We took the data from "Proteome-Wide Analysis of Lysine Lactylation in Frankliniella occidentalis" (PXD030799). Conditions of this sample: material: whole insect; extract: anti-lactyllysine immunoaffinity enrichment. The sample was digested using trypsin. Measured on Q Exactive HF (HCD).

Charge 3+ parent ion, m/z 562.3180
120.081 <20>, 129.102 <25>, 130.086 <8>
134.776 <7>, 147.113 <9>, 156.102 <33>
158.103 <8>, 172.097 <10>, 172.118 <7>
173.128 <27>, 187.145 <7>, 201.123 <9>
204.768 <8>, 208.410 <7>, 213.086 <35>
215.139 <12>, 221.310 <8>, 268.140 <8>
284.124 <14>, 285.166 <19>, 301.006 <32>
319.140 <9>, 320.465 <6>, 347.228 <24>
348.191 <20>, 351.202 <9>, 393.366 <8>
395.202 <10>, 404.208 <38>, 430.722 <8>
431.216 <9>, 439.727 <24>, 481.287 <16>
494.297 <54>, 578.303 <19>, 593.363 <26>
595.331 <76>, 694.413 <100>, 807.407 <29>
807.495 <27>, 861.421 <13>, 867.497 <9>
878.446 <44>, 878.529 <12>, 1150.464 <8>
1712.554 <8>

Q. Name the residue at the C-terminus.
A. K (lysine).

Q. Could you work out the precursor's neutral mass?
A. 1683.932 Da, the result of (m/z minus 1.00728) times 3.

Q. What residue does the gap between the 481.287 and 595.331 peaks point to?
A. The peaks are 114.044 apart, matching asparagine (N) with residue mass 114.043.

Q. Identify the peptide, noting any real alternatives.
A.
#1 QRPVNPDAITVFK[Lactyl]K, 90%

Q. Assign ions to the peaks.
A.
120.081 → Imm-F
129.102 → y1-H2O
130.086 → y1-NH3
147.113 → y1
173.128 → int. TV-CO
187.145 → int. IT-CO
201.123 → int. TV
213.086 → int. PD
215.139 → int. IT
268.140 → b2-NH3
284.124 → int. PDA
285.166 → b2
347.228 → y2
348.191 → int. FK[Lactyl]
395.202 → b7-H2O²⁺
404.208 → b7²⁺
430.722 → b8-H2O²⁺
431.216 → b8-NH3²⁺
439.727 → b8²⁺
481.287 → b4
494.297 → y3
578.303 → b5-NH3
593.363 → y4
595.331 → b5
694.413 → y5
807.407 → b7
807.495 → y6
861.421 → b8-NH3
878.446 → b8
878.529 → y7